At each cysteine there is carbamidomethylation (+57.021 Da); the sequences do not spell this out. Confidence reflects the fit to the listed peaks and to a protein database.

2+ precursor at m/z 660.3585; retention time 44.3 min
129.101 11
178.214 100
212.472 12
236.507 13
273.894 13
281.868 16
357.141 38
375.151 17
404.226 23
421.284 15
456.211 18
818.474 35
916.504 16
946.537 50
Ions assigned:
404.226  y4
818.474  y8
946.537  y9
916.504  b7
Leading candidate: K[GG]MQSTLISAAR
Confidence: probable
Other candidates: n/a
PTMs: a diglycine remnant of ubiquitin on K1 | Molecular formula: C54H98N18O18S | Matched intensity: 33% | Organism: Homo sapiens | Measured neutral mass: 1318.702 Da

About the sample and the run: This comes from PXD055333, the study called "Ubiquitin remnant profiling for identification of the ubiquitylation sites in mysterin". Sample from Homo sapiens. Proteins were digested with trypsin. Mass spectrometer Orbitrap Fusion Lumos, fragmentation HCD.